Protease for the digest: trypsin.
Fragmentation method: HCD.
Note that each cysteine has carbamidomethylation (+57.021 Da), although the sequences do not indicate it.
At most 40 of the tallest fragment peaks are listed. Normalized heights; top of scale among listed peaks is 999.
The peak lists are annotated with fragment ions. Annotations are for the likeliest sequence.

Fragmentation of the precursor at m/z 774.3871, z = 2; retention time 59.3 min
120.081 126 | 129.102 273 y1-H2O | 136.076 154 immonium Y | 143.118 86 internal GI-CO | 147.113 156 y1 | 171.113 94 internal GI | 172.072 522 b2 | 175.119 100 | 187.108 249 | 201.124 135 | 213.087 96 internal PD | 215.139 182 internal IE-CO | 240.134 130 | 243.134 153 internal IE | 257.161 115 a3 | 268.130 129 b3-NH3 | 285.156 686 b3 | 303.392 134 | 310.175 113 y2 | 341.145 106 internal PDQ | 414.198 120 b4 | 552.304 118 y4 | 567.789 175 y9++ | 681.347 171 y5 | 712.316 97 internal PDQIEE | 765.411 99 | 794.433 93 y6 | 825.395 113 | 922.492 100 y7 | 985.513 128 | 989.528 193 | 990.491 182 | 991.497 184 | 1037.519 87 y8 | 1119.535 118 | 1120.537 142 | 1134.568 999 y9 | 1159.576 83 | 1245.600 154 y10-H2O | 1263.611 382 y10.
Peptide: NGIEPDQIEELYK (confidence 99%)
Mods: none; Molecular formula: C68H106N16O25; Intensity explained: 72%; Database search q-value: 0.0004; Neutral mass: 1546.760 Da; Order not shown by the fragments: N1-G2, E10-L11